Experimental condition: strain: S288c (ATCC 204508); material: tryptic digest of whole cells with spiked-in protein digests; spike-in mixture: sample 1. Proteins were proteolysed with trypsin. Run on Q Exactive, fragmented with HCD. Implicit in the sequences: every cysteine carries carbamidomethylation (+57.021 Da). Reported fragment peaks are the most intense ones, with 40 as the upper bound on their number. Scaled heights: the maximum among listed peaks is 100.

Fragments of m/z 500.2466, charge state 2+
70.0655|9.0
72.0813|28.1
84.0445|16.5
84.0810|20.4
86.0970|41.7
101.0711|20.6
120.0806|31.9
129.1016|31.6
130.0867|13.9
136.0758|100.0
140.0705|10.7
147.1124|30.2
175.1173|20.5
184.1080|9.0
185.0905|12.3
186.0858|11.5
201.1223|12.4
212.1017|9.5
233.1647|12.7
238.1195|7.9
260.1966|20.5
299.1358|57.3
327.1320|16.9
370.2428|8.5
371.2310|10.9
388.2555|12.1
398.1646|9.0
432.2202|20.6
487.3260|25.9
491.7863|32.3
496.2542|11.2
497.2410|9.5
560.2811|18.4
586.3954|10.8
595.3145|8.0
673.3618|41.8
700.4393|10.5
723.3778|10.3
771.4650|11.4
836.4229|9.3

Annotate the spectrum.
imm. Q-NH3 84.0445
imm. L/I 86.0970
imm. Q 101.0711
imm. Y 136.0758
y1 175.1173
a2 299.1358
b2 327.1320
y4 432.2202
y5 560.2811
y6 673.3618
y7 836.4229

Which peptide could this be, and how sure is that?
YYLQAADR [99%]

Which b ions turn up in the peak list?
b2.

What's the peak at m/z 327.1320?
For m/z 327.1320, the assignment is b2: the first 2 residues (YY), charge 1+.